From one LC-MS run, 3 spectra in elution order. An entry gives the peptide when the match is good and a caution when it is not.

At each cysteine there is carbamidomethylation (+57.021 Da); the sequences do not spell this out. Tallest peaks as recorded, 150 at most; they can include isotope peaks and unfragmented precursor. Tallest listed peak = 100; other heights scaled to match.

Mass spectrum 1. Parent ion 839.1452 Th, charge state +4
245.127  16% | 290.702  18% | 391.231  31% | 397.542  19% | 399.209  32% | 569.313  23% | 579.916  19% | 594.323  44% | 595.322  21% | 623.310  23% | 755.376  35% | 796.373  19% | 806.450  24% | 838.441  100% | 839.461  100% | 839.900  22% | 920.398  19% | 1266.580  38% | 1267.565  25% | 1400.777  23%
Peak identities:
mz,ion
399.209,y3
569.313,y5
755.376,y7
1267.565,y12
920.398,y16++
623.310,b6
595.322,a6
Assignment: VVATHDASGALTEYVCHFKPGENN(+0.98)GEGISHR
Confidence: 40%
Other contenders: VVATHDASGALTEYVCHFKPGENNGEGISHR at M+1, 20%

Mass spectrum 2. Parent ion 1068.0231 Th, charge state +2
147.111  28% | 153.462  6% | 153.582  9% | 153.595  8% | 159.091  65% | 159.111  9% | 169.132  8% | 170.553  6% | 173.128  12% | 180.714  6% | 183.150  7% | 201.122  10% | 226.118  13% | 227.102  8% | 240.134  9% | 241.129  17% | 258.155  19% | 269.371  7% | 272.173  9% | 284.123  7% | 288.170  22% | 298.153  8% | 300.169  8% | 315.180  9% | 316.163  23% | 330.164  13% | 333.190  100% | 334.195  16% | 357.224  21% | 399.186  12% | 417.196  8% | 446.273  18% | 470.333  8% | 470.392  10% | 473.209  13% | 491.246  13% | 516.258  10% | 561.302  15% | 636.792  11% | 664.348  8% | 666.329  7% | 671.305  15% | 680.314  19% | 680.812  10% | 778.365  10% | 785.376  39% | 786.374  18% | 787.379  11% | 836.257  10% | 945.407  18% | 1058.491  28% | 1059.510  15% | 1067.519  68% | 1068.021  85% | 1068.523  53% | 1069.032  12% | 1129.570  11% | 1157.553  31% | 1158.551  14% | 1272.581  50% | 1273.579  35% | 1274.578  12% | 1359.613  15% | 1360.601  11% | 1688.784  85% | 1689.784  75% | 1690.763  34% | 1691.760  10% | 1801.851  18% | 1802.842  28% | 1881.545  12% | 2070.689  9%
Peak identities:
mz,ion
147.111,y1
333.190,y2
446.273,y3
561.302,y4
258.155,b2
357.224,b3
785.376,b7
945.407,b8
1058.491,b9
1157.553,b10
1272.581,b11
636.792,b11++
1359.613,b12
680.314,b12++
1688.784,b15
1801.851,b16
315.180,y2-H2O
316.163,y2-NH3
666.329,y11-H2O++
241.129,b2-NH3
671.305,b12-H2O++
778.365,b14-H2O++
1067.519,parent++
173.128,SL-CO internal
201.122,SL internal
227.102,PE internal
272.173,IW-CO internal
300.169,IW internal
330.164,LTD internal
417.196,DSLT internal
159.091,Imm-W
334.195,y2 M+1
680.812,b12++ M+1
786.374,b7 M+1
787.379,b7 M+2
1068.021,parent++ M+1
1068.523,parent++ M+2
1069.032,parent++ M+3
1158.551,b10 M+1
1273.579,b11 M+1
1274.578,b11 M+2
1689.784,b15 M+1
1802.842,b16 M+1
Assignment: TRVPESDCIVDSLTDIWK at M+1
Confidence: 99%
Mods: only the fixed ones; Cleavages seen: 12 of 17; Taxon: Nitrospira moscoviensis; Stretches of unproven order: T1-R2, P4-D7, L13-T14

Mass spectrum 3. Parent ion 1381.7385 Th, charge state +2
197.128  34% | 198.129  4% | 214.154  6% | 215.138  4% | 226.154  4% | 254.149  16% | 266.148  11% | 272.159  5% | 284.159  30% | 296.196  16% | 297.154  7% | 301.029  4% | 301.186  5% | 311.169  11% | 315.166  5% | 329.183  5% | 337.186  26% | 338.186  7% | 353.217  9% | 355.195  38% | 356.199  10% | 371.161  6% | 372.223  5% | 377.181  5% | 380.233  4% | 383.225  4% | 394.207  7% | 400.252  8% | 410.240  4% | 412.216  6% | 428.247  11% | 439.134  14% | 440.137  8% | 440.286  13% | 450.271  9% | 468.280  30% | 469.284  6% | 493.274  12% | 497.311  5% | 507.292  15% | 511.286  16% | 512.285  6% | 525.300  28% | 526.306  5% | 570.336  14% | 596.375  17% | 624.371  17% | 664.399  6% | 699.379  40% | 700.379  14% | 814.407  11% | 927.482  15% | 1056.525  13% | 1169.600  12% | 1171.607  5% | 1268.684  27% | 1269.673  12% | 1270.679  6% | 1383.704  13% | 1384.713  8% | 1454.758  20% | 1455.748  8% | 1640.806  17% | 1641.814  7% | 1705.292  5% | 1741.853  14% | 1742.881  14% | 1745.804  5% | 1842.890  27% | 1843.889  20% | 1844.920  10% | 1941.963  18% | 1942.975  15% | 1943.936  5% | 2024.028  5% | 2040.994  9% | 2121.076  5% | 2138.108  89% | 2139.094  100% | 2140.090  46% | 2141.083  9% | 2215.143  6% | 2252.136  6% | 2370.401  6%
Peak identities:
mz,ion
570.336,y5
699.379,y6
814.407,y7
927.482,y8
1056.525,y9
1169.600,y10
1268.684,y11
1383.704,y12
1454.758,y13
1640.806,y14
1741.853,y15
1842.890,y16
1941.963,y17
2138.108,y19
254.149,b3
353.217,b4
511.286,b6
624.371,b7
2024.028,y18-NH3
2121.076,y19-NH3
493.274,b6-H2O
226.154,a3
596.375,a7
197.128,VP internal
266.148,PVS-H2O internal
272.159,SAL internal
284.159,PVS internal
296.196,VPV internal
355.195,PVSA internal
383.225,VPVS internal
468.280,PVSAL internal
198.129,VP internal M+1
356.199,PVSA internal M+1
469.284,PVSAL internal M+1
512.285,b6 M+1
700.379,y6 M+1
1384.713,y12 M+1
1641.814,y14 M+1
1843.889,y16 M+1
1942.975,y17 M+1
2139.094,y19 M+1
2140.090,y19 M+2
2141.083,y19 M+3
Assignment: GVPVSALPVVTTWADVIELDEGRLQP at M+1
Confidence: 99%
Mods: none; Cleavages seen: 17 of 25; Taxon: Nitrospira moscoviensis; Stretches of unproven order: G1-P3, S5-A6, P8-V9, G22-P26

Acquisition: The specimen is from Nitrospira moscoviensis. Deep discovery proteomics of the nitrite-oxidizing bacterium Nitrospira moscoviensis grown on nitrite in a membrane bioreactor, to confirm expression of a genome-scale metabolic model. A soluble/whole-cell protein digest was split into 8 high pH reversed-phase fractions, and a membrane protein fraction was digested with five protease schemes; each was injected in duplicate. Enzymatic digestion was performed using trypsin. What were the spectra measured on? Q Exactive.